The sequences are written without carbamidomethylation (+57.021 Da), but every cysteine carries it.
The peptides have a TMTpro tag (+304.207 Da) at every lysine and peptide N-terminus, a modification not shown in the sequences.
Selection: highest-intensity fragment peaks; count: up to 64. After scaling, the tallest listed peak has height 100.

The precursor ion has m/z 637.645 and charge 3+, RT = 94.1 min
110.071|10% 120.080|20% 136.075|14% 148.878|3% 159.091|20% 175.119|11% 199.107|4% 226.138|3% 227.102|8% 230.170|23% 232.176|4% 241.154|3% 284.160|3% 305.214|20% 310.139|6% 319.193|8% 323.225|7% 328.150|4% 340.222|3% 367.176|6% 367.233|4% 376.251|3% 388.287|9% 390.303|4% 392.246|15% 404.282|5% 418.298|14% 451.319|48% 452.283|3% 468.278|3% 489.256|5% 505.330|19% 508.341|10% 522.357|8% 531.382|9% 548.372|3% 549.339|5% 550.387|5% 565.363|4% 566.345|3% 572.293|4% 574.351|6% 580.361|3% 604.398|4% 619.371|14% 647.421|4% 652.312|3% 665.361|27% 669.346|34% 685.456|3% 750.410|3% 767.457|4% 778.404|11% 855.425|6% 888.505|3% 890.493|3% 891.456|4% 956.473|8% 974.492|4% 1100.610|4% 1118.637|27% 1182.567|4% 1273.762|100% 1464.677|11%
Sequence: SLCPETWPM[Oxidation]WAGR
Confidence: 0.90
Other contenders: SLCPETWP[Oxidation]MWAGR (prob. 0.10)
Mods: oxidation on M9
Theoretical neutral mass: 1909.9140 Da
Explained intensity: 29%
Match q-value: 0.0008
Interpreted peaks (first sequence): 175.119 = y1 | 489.256 = y4 | 367.176 = y6^2+ | 392.246 = b1 | 505.330 = b2 | 665.361 = b3 | 891.456 = b5 | 572.293 = y5-CH4SO | 310.139 = y5-NH3^2+ | 669.346 = y6-CH4SO | 855.425 = y7-CH4SO | 956.473 = y8-CH4SO | 1182.567 = y10-CH4SO | 974.492 = b6-H2O | 159.091 = imm(W) | 305.214 = tag ion

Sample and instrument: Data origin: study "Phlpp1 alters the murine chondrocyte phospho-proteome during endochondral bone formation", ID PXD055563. Sample from Mus musculus. Experimental condition: material: chondrocytes; extract: total protein (unenriched); fraction: 09. The digesting enzyme was trypsin. Spectra from Orbitrap Fusion Lumos.